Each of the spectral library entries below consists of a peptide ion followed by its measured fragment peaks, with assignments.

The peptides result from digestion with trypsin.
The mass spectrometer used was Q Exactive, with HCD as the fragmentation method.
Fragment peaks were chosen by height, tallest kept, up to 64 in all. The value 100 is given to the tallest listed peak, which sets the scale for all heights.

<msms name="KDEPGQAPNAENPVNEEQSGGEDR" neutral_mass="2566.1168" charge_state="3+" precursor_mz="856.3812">
<productMz>129.1027 136.0763 138.0552 149.9605 169.1338 175.1192 197.1288 204.0870 208.4897 212.1035 240.0990 244.0950 251.0047 283.1424 290.1467 311.1713 354.1783 369.4604 373.1760 392.4283 412.1812 440.2152 483.2240 504.7404 509.1972 526.2271 533.2313 551.0101 569.2629 597.2688 617.7728 620.2668 626.2863 649.7811 650.2786 655.3044 658.7884 674.8175 708.3271 724.3478 726.3422 731.2960 732.3100 748.3245 749.3184 837.3580 859.3492 877.3644 879.3906 921.4059 937.4385 988.3768 1006.4093 1008.4572 1103.4281 1120.4532 1137.5137 1219.5210 1234.5249 1235.5449 1251.5458 1299.5338 1316.5801 1431.6122</productMz>
<height>6 6 15 6 27 29 9 11 9 22 8 9 6 33 17 19 20 8 12 7 14 8 9 12 7 17 26 6 7 9 9 31 10 7 12 26 32 10 8 9 55 13 8 31 13 7 9 38 10 7 10 9 36 13 15 100 25 10 14 14 45 9 34 8</height>
<ann>"" "" "" "" "int(PV-CO)" "y(1)" "int(PV)" "" "" "int(PN)" "" "int(EN)" "" "int(PGQ)" "y(2)" "int(NPV)" "int(PGQA)" "" "b(3)" "" "int(EPGQ)" "int(ENPV)" "" "b(10)^2" "" "int(PNAEN)" "y(5)" "" "b(11)^2" "" "b(12)-NH3^2" "y(6)" "b(12)^2" "y(12)-H2O^2" "y(12)-NH3^2" "b(6)" "y(12)^2" "b(13)^2" "b(7)-H2O" "b(14)^2" "b(7)" "y(7)-NH3" "" "y(7)" "" "" "y(8)-H2O" "y(8)" "" "y(17)^2" "b(9)" "" "y(9)" "" "y(10)-NH3" "y(10)" "b(11)" "y(11)" "b(12)-NH3" "" "b(12)" "y(12)-NH3" "y(12)" ""</ann>
</msms>
Match probability: 99%